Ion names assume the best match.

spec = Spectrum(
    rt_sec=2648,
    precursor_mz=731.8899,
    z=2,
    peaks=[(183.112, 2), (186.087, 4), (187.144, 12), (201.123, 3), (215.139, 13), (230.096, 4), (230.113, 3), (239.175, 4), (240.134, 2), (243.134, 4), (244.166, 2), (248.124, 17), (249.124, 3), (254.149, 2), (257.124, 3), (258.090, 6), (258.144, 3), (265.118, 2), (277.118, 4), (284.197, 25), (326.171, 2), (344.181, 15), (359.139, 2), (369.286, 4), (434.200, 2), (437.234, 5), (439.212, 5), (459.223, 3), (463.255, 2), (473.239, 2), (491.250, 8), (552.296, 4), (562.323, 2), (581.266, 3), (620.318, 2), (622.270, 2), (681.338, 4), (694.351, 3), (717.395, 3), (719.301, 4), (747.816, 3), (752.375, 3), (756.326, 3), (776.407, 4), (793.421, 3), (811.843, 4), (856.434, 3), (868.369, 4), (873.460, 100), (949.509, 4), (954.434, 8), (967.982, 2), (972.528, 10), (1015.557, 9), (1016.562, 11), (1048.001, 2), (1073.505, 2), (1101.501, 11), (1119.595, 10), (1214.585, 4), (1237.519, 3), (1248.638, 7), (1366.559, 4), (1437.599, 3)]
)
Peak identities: 620.318 is y5 | 776.407 is y7 +GV | 873.460 is y8 +P | 437.234 is y8++ | 972.528 is y9 +V | 1119.595 is y10 +F | 1248.638 is y11 +E | 215.139 is b2 +TL | 344.181 is b3 +E | 491.250 is b4 +F | 856.434 is y8-NH3 | 326.171 is b3-H2O | 473.239 is b4-H2O | 187.144 is a2 | 463.255 is a4 | 243.134 is int LE | 249.124 is int EF-CO | 254.149 is int VPG | 277.118 is int EF
What it could be:
- TLEFVPGVSQVMR, probability 99%
Modified residues: none | Molecular formula: C65H107N17O19S | Calculated monoisotopic mass: 1461.7650 Da | Precursor error: +0.2 ppm | Share of listed intensity explained: 51% | Bonds covered: 6 of 12 | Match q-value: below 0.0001 | Protein match: Putative rab guanyl-nucleotide exchange factor (CTHT_0000130, G0RXR6) | Residues: 525-537 | Measured neutral mass: 1461.765 Da | Order not fixed by the main ion series: T1-L2, G7-V8, S9-R13

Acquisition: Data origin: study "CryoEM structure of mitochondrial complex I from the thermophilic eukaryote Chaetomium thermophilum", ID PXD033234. Species of origin: Thermochaetoides thermophila. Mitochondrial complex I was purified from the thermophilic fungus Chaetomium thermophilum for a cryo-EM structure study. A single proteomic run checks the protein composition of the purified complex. The sample: material: purified mitochondrial complex I. Protein cleavage by trypsin. Which instrument and fragmentation? Orbitrap Fusion Lumos and HCD.